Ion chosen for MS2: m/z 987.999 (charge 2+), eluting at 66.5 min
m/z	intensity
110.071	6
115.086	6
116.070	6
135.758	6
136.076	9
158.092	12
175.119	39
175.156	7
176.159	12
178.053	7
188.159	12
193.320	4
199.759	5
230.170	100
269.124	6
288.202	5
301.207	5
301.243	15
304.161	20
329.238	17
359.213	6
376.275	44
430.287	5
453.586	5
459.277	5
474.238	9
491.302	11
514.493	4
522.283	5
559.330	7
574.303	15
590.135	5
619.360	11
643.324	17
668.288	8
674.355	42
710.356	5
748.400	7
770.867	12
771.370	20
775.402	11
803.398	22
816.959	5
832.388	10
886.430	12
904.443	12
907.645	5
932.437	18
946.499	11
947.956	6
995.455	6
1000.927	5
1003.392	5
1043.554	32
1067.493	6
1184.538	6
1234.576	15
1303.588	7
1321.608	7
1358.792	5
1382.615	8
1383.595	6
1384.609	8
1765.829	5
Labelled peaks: y1 at 376.275, y2 at 491.302, y3 at 619.360, y4 at 748.400, y6 at 946.499, y7 at 1043.554, y7²⁺ at 522.283, b1 at 329.238, b2 at 430.287, b3 at 559.330, b4 at 674.355, b5 at 803.398, b6 at 932.437, a1 at 301.243, a5 at 775.402, a6 at 904.443, int. PPTEQD at 668.288, tag ion at 230.170
Hits:
  [+229.1629]-VTEDEEPPTEQDK[+229.1629] (prob. 99%)
Mods: a TMT 6/10/11-plex tag on the N-terminus and a TMT 6/10/11-plex tag on K13
Calculated mass: 1973.9835 Da
Matched intensity: 49%
Bond coverage: 11 of 12
Protein: Importin-11 (IPO11, Q9UI26)
Protein positions: 905-917
Taxon: Homo sapiens
Observed mass: 1973.983 Da
Stretches of unproven order: P8-T9

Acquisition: Taxon: Homo sapiens. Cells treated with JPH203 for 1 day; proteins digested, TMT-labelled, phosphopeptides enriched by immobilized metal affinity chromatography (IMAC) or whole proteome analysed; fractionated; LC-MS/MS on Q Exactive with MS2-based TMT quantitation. The sample: strain: KKU-213; material: biliary tract cancer cells; extract: whole proteome. Proteolytic enzyme: trypsin. The instrument used was Q Exactive.